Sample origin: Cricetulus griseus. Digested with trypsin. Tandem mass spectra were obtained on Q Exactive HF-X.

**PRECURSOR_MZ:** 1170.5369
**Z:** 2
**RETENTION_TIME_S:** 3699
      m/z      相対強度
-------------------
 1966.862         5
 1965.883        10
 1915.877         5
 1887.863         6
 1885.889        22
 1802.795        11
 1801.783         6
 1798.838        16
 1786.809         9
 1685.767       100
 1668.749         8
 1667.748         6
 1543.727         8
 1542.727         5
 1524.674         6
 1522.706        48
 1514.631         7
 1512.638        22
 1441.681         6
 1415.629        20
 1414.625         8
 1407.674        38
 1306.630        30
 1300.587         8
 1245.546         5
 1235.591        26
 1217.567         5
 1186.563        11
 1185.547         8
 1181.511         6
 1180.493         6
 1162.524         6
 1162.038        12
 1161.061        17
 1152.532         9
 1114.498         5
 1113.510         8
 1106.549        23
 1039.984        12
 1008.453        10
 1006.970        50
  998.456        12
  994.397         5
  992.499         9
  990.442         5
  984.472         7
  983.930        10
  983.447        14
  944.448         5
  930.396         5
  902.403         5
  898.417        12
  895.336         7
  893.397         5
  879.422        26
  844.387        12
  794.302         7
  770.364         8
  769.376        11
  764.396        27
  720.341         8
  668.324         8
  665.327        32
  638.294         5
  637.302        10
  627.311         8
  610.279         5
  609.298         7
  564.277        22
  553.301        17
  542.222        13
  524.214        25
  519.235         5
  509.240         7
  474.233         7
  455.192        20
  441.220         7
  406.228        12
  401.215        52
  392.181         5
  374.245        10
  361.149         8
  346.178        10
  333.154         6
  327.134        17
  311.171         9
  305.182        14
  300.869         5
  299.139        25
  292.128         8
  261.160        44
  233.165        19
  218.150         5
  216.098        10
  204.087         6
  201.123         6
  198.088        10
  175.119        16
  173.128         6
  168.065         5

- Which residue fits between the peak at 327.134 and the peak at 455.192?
  The interval measures 128.058 and matches glutamine (Q), residue mass 128.059.

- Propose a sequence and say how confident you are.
  YYQSIYDTAENIN[+0.9840]VTYPER, probability 99%

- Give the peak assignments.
  173.13: int SI-CO, 175.12: y1, 198.09: int QS-H2O, 201.12: int SI, 216.10: int QS, 292.13: int YQ, 299.14: a2, 327.13: b2, 392.18: int IYD, 401.22: y3, 455.19: b3, 524.21: b4-H2O, 542.22: b4, 564.28: y4, 609.30: y10-H2O(2+), 637.30: b5-H2O, 665.33: y5, 764.40: y6, 879.42: y7, 992.50: y8, 1106.55: y9, 1235.59: y10, 1306.63: y11, 1407.67: y12, 1522.71: y13, 1667.75: y14-H2O, 1668.75: y14-NH3, 1685.77: y14, 1798.84: y15, 1885.89: y16

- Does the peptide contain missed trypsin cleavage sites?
  No.